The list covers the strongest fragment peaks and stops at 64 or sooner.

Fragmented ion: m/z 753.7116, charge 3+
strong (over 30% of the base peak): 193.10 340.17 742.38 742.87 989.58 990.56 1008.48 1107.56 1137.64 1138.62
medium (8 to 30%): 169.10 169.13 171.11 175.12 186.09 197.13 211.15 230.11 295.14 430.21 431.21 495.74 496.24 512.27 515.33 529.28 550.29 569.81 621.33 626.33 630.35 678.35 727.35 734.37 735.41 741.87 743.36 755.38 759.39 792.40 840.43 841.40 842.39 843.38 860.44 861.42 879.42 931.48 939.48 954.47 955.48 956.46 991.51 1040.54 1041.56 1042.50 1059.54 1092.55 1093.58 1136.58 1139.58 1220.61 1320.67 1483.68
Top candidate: TQLEELEDELQATEDAK[+27.9949]LR
Certainty: 0.40
Fragment matches: y1 = 175.12; b2 = 230.11; y4 = 515.33; y5 = 630.35; y6 = 759.39; y7 = 860.44; y8 = 931.48; y9 = 1059.54; b13-NH3 = 1483.68

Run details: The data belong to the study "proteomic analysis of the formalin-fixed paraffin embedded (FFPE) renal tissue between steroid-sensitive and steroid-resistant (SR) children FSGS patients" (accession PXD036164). The biological material was derived from Homo sapiens. Recorded for this sample: material: kidney biopsy, formalin-fixed paraffin-embedded; clinical group: focal segmental glomerulosclerosis (children). The proteins were cleaved with trypsin. The peptide ions were fragmented by HCD; the mass spectrometer was Q Exactive HF.